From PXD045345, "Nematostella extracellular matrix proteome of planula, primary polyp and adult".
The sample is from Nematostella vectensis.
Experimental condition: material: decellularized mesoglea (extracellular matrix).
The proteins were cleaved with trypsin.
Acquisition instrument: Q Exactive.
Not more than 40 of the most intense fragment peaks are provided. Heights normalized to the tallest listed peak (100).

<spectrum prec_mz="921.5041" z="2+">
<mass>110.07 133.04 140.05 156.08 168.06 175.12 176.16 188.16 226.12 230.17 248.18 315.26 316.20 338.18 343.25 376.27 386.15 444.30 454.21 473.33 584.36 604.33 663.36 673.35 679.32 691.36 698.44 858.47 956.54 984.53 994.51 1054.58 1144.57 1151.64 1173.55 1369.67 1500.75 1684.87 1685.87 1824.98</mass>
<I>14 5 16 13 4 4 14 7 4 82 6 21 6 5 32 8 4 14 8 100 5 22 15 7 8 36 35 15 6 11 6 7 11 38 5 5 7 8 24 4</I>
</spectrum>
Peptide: [TMT6plex]-ITC[Carbamidomethyl]SPPVC[Carbamidomethyl]PQPK[TMT6plex]
Confidence in the match: near certain
Elemental formula: C75[13C]8H138N18[15N]2O22S2; Theoretical neutral mass: 1840.9945 Da; Intensity explained: 77%; Bond coverage: 9 of 11; Organism: Nematostella vectensis; Measured neutral mass: 1840.994 Da
Peaks accounted for: 133.04: imm C(cam), 226.12: int(PQ), 230.17: whole tag, 315.26: a_1, 343.25: b_1, 376.27: y_1, 386.15: int(C[Carbamidomethyl]PQ), 444.30: b_2, 454.21: int(PPVC[Carbamidomethyl]), 473.33: y_2, 584.36: y_3-NH3, 604.33: b_3, 663.36: a_4, 673.35: b_4-H2O, 679.32: int(PPVC[Carbamidomethyl]PQ), 691.36: b_4, 698.44: y_4, 858.47: y_5, 956.54: a_7, 984.53: b_7, 1054.58: y_7, 1144.57: b_8, 1151.64: y_8, 1369.67: b_10